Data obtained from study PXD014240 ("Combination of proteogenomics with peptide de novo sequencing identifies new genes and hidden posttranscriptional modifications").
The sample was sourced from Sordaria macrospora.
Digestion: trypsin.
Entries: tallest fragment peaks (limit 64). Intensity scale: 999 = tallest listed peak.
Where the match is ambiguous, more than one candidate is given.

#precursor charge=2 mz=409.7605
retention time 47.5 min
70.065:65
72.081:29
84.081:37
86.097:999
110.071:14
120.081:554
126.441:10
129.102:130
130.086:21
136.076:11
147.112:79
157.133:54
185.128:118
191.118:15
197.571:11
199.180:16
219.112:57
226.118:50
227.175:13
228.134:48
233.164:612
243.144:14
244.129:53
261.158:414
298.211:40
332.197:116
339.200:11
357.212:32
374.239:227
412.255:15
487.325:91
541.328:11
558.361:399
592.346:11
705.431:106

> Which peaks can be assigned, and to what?
84.081 is immonium K-NH3; 86.097 is immonium L/I; 120.081 is immonium F; 129.102 is y1-H2O; 130.086 is y1-NH3; 147.112 is y1; 157.133 is AI-CO internal; 185.128 is AI internal; 191.118 is FA-CO internal; 199.180 is IL-CO internal; 219.112 is FA internal; 227.175 is IL internal; 228.134 is LN internal; 233.164 is a2; 243.144 is y2-H2O; 244.129 is y2-NH3; 261.158 is b2; 298.211 is AIL internal; 332.197 is b3; 357.212 is y3-NH3; 374.239 is y3; 412.255 is AILN internal; 487.325 is y4; 541.328 is y5-NH3; 558.361 is b5; 705.431 is y6

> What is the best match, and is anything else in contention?
LFAILNK
Reliability: 99%

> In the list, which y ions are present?
y1, y3, y4 and y6.

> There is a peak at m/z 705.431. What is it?
Ion: y6. m/z: 705.431. Corresponds to the last 6 residues (FAILNK), charge 1+.

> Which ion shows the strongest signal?
m/z 86.097 corresponds to immonium L/I, i.e. the immonium ion of leucine or isoleucine.

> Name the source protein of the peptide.
Aspartokinase (SMACR_04468, A0A8S8ZZG5), residues 401 to 407.